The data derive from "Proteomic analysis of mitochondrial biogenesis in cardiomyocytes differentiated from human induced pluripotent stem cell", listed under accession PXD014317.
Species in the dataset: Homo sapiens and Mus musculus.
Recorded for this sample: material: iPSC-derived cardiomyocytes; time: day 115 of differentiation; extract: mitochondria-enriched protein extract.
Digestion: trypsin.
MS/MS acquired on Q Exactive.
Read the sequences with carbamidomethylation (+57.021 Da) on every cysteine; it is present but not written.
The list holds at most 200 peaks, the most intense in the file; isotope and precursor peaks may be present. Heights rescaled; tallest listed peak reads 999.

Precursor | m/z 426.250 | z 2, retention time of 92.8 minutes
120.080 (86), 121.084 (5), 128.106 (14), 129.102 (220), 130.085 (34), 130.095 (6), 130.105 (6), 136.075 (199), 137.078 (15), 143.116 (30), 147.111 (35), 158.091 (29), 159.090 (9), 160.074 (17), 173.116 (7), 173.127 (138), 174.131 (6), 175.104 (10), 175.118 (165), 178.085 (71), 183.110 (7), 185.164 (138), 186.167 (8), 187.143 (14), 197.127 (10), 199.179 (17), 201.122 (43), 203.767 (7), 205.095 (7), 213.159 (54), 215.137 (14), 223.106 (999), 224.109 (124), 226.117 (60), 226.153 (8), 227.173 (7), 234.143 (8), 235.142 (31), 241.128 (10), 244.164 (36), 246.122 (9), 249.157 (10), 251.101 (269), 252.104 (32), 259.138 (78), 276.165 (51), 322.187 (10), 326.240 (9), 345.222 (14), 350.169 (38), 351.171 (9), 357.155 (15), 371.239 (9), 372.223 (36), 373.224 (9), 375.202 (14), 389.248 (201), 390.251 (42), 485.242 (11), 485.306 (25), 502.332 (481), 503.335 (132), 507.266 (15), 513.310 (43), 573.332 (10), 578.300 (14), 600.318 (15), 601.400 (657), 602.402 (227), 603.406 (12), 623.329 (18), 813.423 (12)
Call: SYVLLTR
Probability: 99%
Elemental formula: C39H66N10O11; Bond coverage: 5 of 6; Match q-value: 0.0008; Protein's organism: Homo sapiens; Neutral mass: 850.485 Da; Order not shown by the fragments: S1-Y2
Peak labels: 223.106 = a(2) | 601.400 = y(5) | 502.332 = y(4) | 251.101 = b(2) | 602.402 = y(5) M+1 | 389.248 = y(3) | 136.075 = Y immonium | 175.118 = y(1) | 185.164 = internal VL-CO | 503.335 = y(4) M+1 | 224.109 = a(2) M+1 | 259.138 = y(2)-NH3 | 213.159 = internal VL | 276.165 = y(2) | 390.251 = y(3) M+1 | 350.169 = b(3) | 372.223 = y(3)-NH3 | 252.104 = b(2) M+1 | 158.091 = y(1)-NH3 | 485.306 = y(4)-NH3 | 199.179 = internal LL-CO | 137.078 = Y immonium M+1 | 215.137 = internal LT | 187.143 = internal LT-CO | 603.406 = y(5) M+2 | 197.127 = internal LT-H2O | 326.240 = internal VLL | 351.171 = b(3) M+1 | 371.239 = y(3)-H2O | 373.224 = y(3)-NH3 M+1 | 186.167 = internal VL-CO M+1 | 227.173 = internal LL